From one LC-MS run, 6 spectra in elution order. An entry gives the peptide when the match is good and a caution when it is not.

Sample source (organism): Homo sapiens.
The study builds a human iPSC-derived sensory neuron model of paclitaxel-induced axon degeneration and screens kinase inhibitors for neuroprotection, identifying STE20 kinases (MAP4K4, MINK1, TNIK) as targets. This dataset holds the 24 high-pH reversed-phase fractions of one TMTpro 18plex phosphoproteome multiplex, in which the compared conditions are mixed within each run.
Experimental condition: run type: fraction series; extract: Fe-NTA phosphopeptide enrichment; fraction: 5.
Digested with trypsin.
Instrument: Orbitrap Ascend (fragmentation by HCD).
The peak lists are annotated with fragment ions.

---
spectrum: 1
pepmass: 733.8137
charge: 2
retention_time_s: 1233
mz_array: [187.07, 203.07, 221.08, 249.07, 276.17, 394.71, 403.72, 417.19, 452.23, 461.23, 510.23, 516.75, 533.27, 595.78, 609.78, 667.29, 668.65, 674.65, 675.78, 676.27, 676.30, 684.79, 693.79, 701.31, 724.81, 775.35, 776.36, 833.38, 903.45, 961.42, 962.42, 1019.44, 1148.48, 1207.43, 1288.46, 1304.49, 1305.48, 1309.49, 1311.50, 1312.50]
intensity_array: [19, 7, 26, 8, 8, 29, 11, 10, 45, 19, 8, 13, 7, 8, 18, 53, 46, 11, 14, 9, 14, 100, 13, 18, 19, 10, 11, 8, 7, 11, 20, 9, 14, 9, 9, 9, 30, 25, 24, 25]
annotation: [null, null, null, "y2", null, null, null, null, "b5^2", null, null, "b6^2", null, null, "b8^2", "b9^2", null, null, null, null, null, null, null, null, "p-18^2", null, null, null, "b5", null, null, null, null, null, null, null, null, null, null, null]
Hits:
1. [TMTpro]-RET[Dehydrated]DDEGEDD [outside chance, 30%]
2. [TMTpro]-RE[Dehydrated]TDDEGEDD [outside chance, 5%]
3. none of these [favoured, 65%]
Measured neutral mass: 1465.613 Da

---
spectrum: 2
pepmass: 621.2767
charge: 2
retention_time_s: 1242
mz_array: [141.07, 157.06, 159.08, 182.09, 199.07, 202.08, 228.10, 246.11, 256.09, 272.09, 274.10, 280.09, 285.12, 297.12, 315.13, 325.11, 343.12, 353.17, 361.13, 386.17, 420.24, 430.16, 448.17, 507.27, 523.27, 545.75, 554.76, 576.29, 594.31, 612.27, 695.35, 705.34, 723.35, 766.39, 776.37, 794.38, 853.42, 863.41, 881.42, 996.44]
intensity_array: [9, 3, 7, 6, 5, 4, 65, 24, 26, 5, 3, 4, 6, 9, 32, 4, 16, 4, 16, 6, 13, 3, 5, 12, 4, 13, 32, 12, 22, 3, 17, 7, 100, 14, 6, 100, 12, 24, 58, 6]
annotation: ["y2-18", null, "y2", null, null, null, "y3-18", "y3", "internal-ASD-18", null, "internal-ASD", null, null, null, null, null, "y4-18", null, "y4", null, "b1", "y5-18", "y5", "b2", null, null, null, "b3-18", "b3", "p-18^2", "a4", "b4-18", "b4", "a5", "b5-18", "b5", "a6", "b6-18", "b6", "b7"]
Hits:
1. [TMTpro]-DSSEASDSAS[Dehydrated] [favoured, 70%]
2. [TMTpro]-DSSEASDS[Dehydrated]AS [outside chance, 20%]
Protein match: N-alpha-acetyltransferase 10 (NAA10, P41227)
Location: 226-235
Measured neutral mass: 1240.539 Da

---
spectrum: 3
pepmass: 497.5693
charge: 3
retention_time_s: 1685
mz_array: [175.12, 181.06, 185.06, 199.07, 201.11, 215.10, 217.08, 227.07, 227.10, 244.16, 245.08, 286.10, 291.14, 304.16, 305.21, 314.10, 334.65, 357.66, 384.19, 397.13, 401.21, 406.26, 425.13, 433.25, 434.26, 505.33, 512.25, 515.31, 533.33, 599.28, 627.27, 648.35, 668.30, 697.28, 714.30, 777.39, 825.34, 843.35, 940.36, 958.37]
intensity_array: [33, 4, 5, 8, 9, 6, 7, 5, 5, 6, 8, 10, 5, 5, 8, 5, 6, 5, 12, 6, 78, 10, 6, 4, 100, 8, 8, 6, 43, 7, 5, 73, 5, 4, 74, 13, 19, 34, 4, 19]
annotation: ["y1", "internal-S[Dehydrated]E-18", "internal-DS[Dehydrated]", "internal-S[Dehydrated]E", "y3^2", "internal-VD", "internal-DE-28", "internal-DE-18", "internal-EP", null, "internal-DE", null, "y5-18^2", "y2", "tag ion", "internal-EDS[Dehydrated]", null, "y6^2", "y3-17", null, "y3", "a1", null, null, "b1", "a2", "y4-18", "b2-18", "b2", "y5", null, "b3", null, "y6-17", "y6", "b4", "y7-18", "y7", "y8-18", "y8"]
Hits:
1. [TMTpro]-EVDEDS[Dehydrated]EPER [favoured, 75%]
2. [TMTpro]-EVDEDSE[Dehydrated]PER [outside chance, 10%]
Protein match: Ubiquitin carboxyl-terminal hydrolase 39 (USP39, Q53GS9)
Location: 77-86
Measured neutral mass: 1489.686 Da

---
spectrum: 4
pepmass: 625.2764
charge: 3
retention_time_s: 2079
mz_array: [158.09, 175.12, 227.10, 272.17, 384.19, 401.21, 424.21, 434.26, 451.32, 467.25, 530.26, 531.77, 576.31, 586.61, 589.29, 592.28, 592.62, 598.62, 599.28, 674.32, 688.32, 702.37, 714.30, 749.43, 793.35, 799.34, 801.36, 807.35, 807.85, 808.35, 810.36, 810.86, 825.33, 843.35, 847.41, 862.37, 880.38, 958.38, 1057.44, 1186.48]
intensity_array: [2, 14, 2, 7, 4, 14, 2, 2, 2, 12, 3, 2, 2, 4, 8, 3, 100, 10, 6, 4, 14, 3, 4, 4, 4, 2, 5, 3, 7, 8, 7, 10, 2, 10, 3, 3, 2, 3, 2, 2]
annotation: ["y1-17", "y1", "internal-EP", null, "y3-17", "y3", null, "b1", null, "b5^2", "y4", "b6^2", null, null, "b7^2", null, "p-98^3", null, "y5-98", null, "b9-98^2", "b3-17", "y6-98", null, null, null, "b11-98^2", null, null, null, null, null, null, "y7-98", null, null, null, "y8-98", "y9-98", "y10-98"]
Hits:
1. [TMTpro]-EREVDEDS[Phospho]EPER [probable, 90%]
Measured neutral mass: 1872.807 Da

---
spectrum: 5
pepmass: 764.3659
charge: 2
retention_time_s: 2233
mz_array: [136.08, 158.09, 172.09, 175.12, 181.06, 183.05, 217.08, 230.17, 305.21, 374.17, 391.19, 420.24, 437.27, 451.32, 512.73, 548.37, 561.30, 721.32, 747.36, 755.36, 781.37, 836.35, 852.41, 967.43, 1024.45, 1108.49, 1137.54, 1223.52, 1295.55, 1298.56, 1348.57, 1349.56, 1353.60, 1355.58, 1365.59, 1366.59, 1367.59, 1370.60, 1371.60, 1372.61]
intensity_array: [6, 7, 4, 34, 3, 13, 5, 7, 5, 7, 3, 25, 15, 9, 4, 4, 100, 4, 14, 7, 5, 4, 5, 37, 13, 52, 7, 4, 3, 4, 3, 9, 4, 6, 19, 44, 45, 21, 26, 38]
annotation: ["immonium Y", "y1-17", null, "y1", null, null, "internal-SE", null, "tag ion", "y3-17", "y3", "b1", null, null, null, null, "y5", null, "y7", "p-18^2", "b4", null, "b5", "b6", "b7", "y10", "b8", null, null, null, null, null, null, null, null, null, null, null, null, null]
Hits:
1. [TMTpro]-DYS[Dehydrated]EADGLSER [favoured, 80%]
2. [TMTpro]-DYSE[Dehydrated]ADGLSER [outside chance, 5%]
Protein match: Band 4.1-like protein 1 (EPB41L1, Q9H4G0)
Location: 67-77
Measured neutral mass: 1526.717 Da

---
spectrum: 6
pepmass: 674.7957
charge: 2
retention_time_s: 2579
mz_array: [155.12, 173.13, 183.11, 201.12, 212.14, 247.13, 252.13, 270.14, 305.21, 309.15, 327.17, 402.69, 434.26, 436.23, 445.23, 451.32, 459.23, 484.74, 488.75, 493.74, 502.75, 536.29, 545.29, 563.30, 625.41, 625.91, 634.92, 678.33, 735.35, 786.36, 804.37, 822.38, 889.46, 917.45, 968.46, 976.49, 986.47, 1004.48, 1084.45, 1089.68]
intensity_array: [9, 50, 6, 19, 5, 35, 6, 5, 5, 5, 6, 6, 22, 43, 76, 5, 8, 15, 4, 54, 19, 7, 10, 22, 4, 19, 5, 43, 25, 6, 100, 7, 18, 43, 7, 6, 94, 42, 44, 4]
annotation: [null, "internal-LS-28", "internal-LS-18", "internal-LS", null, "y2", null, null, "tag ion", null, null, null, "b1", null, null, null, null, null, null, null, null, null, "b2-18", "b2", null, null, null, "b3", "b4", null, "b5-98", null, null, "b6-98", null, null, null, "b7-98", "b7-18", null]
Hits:
1. [TMTpro]-EEDGS[Phospho]LSLD [secure, 98%]
Protein match: Transcription intermediary factor 1-beta (TRIM28, Q13263)
Location: 677-685
Measured neutral mass: 1347.577 Da
Cleavage: one end was not made by the enzyme